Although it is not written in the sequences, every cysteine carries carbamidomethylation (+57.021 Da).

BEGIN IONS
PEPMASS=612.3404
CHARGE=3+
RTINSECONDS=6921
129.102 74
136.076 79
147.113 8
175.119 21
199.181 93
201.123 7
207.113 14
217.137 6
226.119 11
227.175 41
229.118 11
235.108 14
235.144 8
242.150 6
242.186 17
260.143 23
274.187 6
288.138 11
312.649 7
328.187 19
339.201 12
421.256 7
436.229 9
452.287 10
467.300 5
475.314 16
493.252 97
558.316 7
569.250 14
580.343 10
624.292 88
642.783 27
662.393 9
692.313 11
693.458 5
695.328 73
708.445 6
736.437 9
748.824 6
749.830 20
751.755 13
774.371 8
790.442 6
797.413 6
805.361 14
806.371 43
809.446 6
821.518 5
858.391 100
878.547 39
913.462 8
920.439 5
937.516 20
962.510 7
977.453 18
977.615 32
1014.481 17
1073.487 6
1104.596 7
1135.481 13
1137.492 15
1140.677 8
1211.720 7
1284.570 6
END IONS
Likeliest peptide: LKPQLLQGVYAMGFNR
P(correct): 99%
Modified residues: none | Calculated monoisotopic mass: 1833.9924 Da | Error: +3.8 ppm | Bonds covered: 11 of 15 | Order taken from the database: L1-K2, P3-Q4, F14-N15
Interpreted peaks: 136.08 [Imm-Y]; 175.12 [y1]; 207.11 [internal YA-CO]; 226.12 [internal PQ]; 235.11 [internal YA]; 242.15 [internal QL]; 242.19 [b2]; 312.65 [y5 2+]; 339.20 [internal PQL]; 436.23 [y3]; 452.29 [internal PQLL]; 467.30 [b4]; 493.25 [y4]; 580.34 [internal PQLLQ]; 624.29 [y5]; 693.46 [b6]; 695.33 [y6]; 797.41 [y14 2+]; 821.52 [b7]; 858.39 [y7]; 878.55 [b8]; 977.62 [b9]; 1014.48 [y9]; 1140.68 [b10]; 1211.72 [b11]
Another precursor seems to contribute: LILDVFCGSQM[+15.9949]HFVR [z=3] - 227.18 [b2]; 274.19 [y2]; 421.26 [y3]; 558.32 [y4]; 920.44 [y7]; 1137.49 [y9]

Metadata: Sample organism: Homo sapiens. Sample conditions: material: glioblastoma cell line cells. Dissociation method: HCD.